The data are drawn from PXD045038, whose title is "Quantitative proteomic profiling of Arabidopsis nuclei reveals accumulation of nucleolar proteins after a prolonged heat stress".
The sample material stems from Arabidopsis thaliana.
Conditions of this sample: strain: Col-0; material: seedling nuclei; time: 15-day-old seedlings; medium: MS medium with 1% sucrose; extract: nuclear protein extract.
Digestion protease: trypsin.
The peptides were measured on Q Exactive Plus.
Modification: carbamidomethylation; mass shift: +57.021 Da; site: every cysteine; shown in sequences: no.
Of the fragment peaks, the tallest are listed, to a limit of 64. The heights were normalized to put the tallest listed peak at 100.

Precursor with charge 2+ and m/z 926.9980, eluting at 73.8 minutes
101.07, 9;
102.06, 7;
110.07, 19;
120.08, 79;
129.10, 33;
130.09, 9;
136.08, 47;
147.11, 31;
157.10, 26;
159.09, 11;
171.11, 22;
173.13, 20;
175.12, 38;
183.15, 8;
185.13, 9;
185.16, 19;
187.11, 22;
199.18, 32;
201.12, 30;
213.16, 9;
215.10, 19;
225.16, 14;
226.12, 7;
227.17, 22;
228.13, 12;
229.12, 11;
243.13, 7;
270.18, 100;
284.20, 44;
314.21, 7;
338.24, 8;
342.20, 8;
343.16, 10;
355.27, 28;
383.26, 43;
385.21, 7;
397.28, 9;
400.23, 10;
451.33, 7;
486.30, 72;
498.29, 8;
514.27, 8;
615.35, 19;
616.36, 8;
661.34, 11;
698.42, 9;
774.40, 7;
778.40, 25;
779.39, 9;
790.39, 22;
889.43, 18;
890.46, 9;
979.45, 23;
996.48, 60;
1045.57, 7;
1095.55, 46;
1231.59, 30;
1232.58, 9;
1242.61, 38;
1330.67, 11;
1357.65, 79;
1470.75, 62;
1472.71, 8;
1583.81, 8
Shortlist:
1. VGILLDFVW[+31.9898]YEPLTR, very likely
Matched intensity: 70%; Cleavages seen: 11 of 14; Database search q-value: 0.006; Measured neutral mass: 1851.981 Da
Fragment matches:
| m/z | ion |
|---|---|
| 175.12 | y1 |
| 486.30 | y4 |
| 615.35 | y5 |
| 778.40 | y6 |
| 996.48 | y7 |
| 1095.55 | y8 |
| 1242.61 | y9 |
| 1357.65 | y10 |
| 1470.75 | y11 |
| 1583.81 | y12 |
| 157.10 | b2 |
| 270.18 | b3 |
| 383.26 | b4 |
| 979.45 | y7-NH3 |
| 129.10 | a2 |
| 355.27 | a4 |
| 171.11 | int. GI |
| 199.18 | int. IL-CO |
| 201.12 | int. LD-CO |
| 227.17 | int. IL |
| 229.12 | int. LD |
| 284.20 | int. GIL |
| 342.20 | int. LLD |
| 397.28 | int. GILL |
| 102.06 | imm. E |
| 120.08 | imm. F |
| 136.08 | imm. Y |
| 159.09 | imm. W |